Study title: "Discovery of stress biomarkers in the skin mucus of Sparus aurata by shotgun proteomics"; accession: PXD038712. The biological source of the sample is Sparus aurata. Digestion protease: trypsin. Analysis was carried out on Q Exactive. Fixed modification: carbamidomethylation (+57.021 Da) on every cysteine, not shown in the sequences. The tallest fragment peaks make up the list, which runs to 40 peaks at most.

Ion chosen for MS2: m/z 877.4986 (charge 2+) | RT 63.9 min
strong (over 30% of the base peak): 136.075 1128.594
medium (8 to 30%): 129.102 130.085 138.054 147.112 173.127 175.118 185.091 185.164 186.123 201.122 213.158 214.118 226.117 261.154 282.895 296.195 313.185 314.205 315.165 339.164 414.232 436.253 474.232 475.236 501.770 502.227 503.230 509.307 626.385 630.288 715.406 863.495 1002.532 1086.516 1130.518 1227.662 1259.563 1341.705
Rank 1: IVTVNVPTSQGGVVQQK - 90%
PTMs: none | Chemical formula: C76H132N22O25 | Theoretical neutral mass: 1752.9734 Da | Matched intensity: 51% | Bonds covered: 7 of 16 | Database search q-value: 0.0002 | Protein match: Bromodomain PHD finger transcription factor (BPTF, A0A671U7X8) | Residues: 1948-1964 | Organism: Sparus aurata
Peak annotations: 129.102 [y1-H2O], 130.085 [y1-NH3], 147.112 [y1], 185.164 [a2], 213.158 [b2], 214.118 [int. GGV], 296.195 [b3-H2O], 313.185 [int. VNV], 314.205 [b3], 315.165 [int. TVN], 414.232 [int. VTVN], 509.307 [b5-H2O], 626.385 [b6], 715.406 [y7], 1128.594 [y11], 1227.662 [y12], 1341.705 [y13]